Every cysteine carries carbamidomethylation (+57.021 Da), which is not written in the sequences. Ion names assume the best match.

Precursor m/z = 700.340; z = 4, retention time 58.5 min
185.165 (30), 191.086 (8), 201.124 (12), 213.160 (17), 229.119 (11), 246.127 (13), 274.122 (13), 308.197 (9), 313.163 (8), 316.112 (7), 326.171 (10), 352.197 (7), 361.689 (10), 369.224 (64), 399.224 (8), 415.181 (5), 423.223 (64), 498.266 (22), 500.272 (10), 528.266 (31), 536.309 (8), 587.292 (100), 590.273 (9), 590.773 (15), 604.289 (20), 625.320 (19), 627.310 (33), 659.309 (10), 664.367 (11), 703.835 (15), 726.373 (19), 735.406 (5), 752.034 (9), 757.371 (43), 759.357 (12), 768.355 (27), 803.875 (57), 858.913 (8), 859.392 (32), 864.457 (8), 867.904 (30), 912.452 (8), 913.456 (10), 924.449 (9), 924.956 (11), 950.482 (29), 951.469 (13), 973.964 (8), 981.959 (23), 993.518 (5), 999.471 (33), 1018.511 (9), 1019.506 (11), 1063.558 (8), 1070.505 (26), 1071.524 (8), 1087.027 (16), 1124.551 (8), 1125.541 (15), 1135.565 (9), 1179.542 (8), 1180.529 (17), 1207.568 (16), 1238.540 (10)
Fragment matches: 185.165 a2, 201.124 int(VE-CO), 213.160 b2, 229.119 int(VE), 308.197 int(PPI), 316.112 int(EDA), 326.171 int(PID), 352.197 y3-NH3, 369.224 y3, 415.181 int(VEDA), 423.223 int(PPID), 498.266 y4, 500.272 a5, 528.266 b5, 536.309 int(PPIDL), 604.289 y11++, 625.320 b6, 627.310 y5, 659.309 y12-H2O++, 664.367 int(PPIDLQ), 703.835 y13++, 726.373 y6, 757.371 y21+++, 759.357 y14-H2O++, 768.355 y14++, 803.875 y15++, 859.392 y16-NH3++, 867.904 y16++, 924.449 y17++, 924.956 y17++ iso1, 950.482 b9, 981.959 y18++, 999.471 y9, 1063.558 b10, 1070.505 y10, 1087.027 y20++, 1135.565 y21++, 1207.568 y11
Call: IVEDAPPIDLQAEAQHASGEVEEPPR with an M+1 precursor [high, 90%]
Calculated monoisotopic mass: 2796.3566 Da; Bonds covered: 16 of 25; Source protein: DNA-directed RNA polymerase II subunit RPB2 (POLR2B, P30876); Protein positions: 58-83; Organism: Homo sapiens; Observed mass: 2797.331 Da (M+1 peak)

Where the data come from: The sample was sourced from Homo sapiens. Sample details: material: exosomes (extracellular vesicles) from AML blasts; clinical group: acute myeloid leukemia; method: LC-MS/MS, Q Exactive. Proteins were proteolysed with trypsin. Peptides were fragmented with HCD.